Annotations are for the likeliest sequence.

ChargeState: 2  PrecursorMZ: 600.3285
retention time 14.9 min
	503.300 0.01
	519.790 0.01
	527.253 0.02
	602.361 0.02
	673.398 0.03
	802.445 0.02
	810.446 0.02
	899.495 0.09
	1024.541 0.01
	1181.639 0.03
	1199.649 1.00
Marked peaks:
y4	503.300
y9-NH3^2+	519.790
b5	527.253
y5	602.361
y6	673.398
y7	802.445
b8	810.446
y8	899.495
prec	1199.649
Putative peptide: GSRPEAVIQSR (prob. 99%)
Mods: none; Formula: C49H86N18O17; Calculated mass: 1198.6418 Da; Precursor mass error: +0.5 ppm; Backbone bonds with an ion: 6 of 10; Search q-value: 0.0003; Species: Mus musculus; Precursor neutral mass: 1198.642 Da; Order taken from the database: G1-R3, Q9-R11

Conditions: The sample originates from Mus musculus. Proteins were cut into peptides with trypsin. Peptides were fragmented with CID and the spectra were recorded on Q Exactive HF.